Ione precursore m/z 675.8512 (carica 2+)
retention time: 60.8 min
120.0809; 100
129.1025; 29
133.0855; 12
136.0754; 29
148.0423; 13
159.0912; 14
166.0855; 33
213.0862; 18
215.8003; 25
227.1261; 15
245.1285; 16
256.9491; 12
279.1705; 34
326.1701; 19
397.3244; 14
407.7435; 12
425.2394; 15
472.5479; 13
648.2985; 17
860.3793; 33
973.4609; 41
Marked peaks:
  166.0855 y1+
  279.1705 y2+
  648.2985 b6+
  860.3793 b8+
  973.4609 b9+
  213.0862 int. DP
  326.1701 int. PDL
  425.2394 int. PDLV
  120.0809 immonium F
Putative IDs:
- KAFADDPDLVLF | probable
Mods: none
Formula: C64H95N13O19
Theoretical neutral mass: 1349.6867 Da
Precursor mass error: +0.8 ppm
Share of listed intensity explained: 60%
Bonds covered: 5 of 11
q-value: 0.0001
Cleavage: one end was not made by the enzyme
Stretches of unproven order: K1-D6, P7-D8

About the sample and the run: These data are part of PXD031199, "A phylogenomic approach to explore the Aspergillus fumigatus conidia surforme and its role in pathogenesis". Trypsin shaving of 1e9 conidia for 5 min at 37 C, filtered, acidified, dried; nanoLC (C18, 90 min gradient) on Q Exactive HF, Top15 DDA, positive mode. Recorded for this sample: material: conidial surface peptides (trypsin shaving); medium: potato dextrose agar. The protease here was trypsin. Data were collected on Q Exactive HF.